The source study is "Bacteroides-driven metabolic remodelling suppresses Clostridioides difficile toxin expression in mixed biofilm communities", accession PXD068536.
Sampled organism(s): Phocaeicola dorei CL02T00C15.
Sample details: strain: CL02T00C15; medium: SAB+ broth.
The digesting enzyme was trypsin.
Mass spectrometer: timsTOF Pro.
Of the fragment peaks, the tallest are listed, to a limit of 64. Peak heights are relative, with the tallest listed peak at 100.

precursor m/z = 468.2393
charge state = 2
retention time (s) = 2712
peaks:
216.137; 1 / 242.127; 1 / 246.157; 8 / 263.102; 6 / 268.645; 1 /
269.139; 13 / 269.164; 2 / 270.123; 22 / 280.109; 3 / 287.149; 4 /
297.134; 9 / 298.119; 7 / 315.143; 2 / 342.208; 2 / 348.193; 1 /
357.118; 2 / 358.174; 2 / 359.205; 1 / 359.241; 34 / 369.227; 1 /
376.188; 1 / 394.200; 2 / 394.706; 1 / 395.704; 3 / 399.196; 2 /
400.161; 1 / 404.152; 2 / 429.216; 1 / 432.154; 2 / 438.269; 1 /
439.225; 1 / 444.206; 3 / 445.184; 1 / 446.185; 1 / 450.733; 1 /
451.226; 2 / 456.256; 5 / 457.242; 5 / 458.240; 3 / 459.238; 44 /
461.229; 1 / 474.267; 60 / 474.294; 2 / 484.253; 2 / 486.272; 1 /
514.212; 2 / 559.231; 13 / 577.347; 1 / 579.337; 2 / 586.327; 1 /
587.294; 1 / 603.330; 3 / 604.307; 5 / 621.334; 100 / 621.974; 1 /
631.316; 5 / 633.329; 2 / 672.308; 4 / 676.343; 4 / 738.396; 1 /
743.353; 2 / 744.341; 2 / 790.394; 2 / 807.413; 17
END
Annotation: y2 +AR 246.16; y3 +L 359.24; y4 +D 474.27; y5 +F 621.33; y6 +W 807.41; b2 +QW 315.14; y3-NH3 342.21; y4-H2O 456.26; y4-NH3 457.24; y5-H2O 603.33; y5-NH3 604.31; y6-NH3 790.39; b2-H2O 297.13; b2-NH3 298.12; b3-H2O 444.21; b3-NH3 445.18; b4-H2O 559.23; b5-H2O 672.31; b6-H2O 743.35; b6-NH3 744.34; a2 287.15; precursor-H2O++ 459.24; int FD 263.10; int FDL 376.19
First choice: QWFDLAR (0.99)
Mods: none | Calculated mass: 934.4661 Da